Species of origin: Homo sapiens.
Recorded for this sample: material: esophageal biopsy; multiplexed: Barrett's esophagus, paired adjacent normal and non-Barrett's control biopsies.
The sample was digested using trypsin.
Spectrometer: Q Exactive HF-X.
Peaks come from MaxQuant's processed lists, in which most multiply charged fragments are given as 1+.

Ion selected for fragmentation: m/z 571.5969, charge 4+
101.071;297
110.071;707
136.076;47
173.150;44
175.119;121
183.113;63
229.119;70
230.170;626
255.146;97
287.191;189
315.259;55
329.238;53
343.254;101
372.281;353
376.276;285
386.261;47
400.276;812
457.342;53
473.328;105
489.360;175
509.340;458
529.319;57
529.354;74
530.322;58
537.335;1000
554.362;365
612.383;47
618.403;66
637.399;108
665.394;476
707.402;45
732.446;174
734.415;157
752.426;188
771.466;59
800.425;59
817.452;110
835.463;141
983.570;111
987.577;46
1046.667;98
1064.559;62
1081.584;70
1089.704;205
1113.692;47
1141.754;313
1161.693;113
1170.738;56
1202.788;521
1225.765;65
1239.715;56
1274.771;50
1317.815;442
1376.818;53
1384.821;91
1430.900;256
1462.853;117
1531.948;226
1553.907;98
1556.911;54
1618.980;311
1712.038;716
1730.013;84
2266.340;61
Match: (tmt)-GIHQSTIDLK(tmt)NELK(tmt)
Reliability: 99%
Also possible: none
Theoretical neutral mass: 2282.3567 Da
Precursor mass error: +0.8 ppm
Share of listed intensity explained: 69%
Bond coverage: 13 of 13
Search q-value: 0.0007
Source protein: E3 ubiquitin/ISG15 ligase TRIM25 (TRIM25, Q14258)
Observed mass: 2282.358 Da
Residues the ladder does not order: none
Explained peaks:
101.071;297 immonium Q
110.071;707 immonium H
136.076;47 ?
173.150;44 ?
175.119;121 ?
183.113;63 ?
229.119;70 int(ID)
230.170;626 intact tag
255.146;97 ?
287.191;189 b1
315.259;55 ?
329.238;53 ?
343.254;101 ?
372.281;353 a2
376.276;285 y1
386.261;47 ?
400.276;812 b2
457.342;53 ?
473.328;105 ?
489.360;175 y2
509.340;458 a3
529.319;57 ?
529.354;74 ?
530.322;58 ?
537.335;1000 b3
554.362;365 ?
612.383;47 ?
618.403;66 y3
637.399;108 a4
665.394;476 b4
707.402;45 ?
732.446;174 y4
734.415;157 b5-H2O
752.426;188 b5
771.466;59 ?
800.425;59 ?
817.452;110 ?
835.463;141 b6-H2O
983.570;111 ?
987.577;46 ?
1046.667;98 ?
1064.559;62 b8-NH3
1081.584;70 b8
1089.704;205 y5
1113.692;47 ?
1141.754;313 ?
1161.693;113 ?
1170.738;56 ?
1202.788;521 y6
1225.765;65 ?
1239.715;56 ?
1274.771;50 ?
1317.815;442 y7
1376.818;53 ?
1384.821;91 ?
1430.900;256 y8
1462.853;117 ?
1531.948;226 y9
1553.907;98 ?
1556.911;54 ?
1618.980;311 y10
1712.038;716 ?
1730.013;84 y11-NH3
2266.340;61 ?